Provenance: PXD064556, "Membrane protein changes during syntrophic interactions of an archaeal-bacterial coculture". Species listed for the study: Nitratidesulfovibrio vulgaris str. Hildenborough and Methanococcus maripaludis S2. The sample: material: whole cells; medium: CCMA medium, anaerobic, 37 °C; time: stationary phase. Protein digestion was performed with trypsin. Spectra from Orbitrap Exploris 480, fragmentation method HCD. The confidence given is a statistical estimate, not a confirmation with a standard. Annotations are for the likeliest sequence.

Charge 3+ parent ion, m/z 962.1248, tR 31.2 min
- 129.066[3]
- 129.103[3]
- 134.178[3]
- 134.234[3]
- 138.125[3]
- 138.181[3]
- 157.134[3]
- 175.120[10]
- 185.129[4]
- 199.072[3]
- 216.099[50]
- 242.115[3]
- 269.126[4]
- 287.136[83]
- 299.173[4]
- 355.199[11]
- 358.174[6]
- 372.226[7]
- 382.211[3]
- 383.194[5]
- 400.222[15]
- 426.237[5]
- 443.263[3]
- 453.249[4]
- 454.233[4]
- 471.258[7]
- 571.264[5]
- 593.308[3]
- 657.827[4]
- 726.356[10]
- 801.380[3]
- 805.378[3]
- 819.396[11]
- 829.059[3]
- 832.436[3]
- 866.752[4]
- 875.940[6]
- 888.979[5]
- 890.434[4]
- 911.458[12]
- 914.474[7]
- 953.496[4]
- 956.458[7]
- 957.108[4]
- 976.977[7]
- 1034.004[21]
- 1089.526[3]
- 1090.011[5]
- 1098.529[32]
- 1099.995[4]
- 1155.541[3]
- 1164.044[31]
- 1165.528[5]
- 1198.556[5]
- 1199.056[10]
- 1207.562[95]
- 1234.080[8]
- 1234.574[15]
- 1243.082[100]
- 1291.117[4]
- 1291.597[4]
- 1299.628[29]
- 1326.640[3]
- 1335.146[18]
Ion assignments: 157.13 int. AL-CO, 175.12 y(1), 185.13 int. AL, 199.07 b(2)-NH3, 216.10 b(2), 269.13 b(3)-H2O, 287.14 b(3), 299.17 int. NAL, 372.23 a(4), 382.21 b(4)-H2O, 383.19 b(4)-NH3, 400.22 b(4), 443.26 a(5), 453.25 b(5)-H2O, 454.23 b(5)-NH3, 471.26 b(5), 593.31 y(10)^2, 657.83 y(11)^2, 726.36 y(12)^2, 801.38 y(7), 819.40 y(13)^2, 866.75 y(22)^3, 875.94 y(14)^2, 890.43 y(23)^3, 911.46 y(15)^2, 914.47 y(8), 956.46 prec-NH3^3, 976.98 y(16)^2, 1034.00 y(17)^2, 1089.53 y(18)-H2O^2, 1090.01 y(18)-NH3^2, 1098.53 y(18)^2, 1155.54 y(19)-NH3^2, 1164.04 y(19)^2, 1198.56 y(20)-H2O^2, 1199.06 y(20)-NH3^2, 1207.56 y(20)^2, 1234.08 y(21)-H2O^2, 1234.57 y(21)-NH3^2, 1243.08 y(21)^2, 1291.12 b(23)^2, 1299.63 y(22)^2, 1326.64 y(23)-NH3^2, 1335.15 y(23)^2
Possible sequences:
#1 TNALASMENMALWHERDISHSSVER - 99%
Modifications: none | Molecular formula: C120H190N38O41S2 | Intensity explained: 89% | Bond coverage: 18 of 24 | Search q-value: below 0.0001 | Source protein: Adenylosuccinate lyase (purB, Q727B3) | Residues: 286-310 | Measured neutral mass: 2883.353 Da